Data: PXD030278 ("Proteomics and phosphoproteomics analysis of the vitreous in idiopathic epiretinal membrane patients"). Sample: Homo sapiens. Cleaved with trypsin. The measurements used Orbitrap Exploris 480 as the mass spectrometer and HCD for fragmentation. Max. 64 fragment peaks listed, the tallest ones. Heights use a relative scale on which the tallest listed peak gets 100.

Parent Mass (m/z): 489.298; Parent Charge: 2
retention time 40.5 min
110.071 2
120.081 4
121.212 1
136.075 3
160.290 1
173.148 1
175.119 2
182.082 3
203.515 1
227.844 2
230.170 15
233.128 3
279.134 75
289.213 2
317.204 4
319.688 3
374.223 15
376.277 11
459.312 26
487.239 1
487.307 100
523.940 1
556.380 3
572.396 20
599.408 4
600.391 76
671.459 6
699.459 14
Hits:
1) (tmt)-SGLIVPY	high
PTMs: a TMT 6/10/11-plex tag on the N-terminus
Formula: C44[13C]4H77N8[15N]O12
Calculated mass: 976.5796 Da
Cleavages seen: 6 of 6
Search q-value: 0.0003
Protein match: Multiple inositol polyphosphate phosphatase 1 (MINPP1, Q9UNW1)
Protein positions: 405-411
Organism: Homo sapiens
Order taken from the database: none
What each peak is:
* 182.082 = y1
* 279.134 = y2
* 317.204 = b1
* 374.223 = b2
* 487.307 = b3
* 600.391 = b4
* 699.459 = b5
* 459.312 = a3
* 572.396 = a4
* 136.075 = imm Y
* 230.170 = tag ion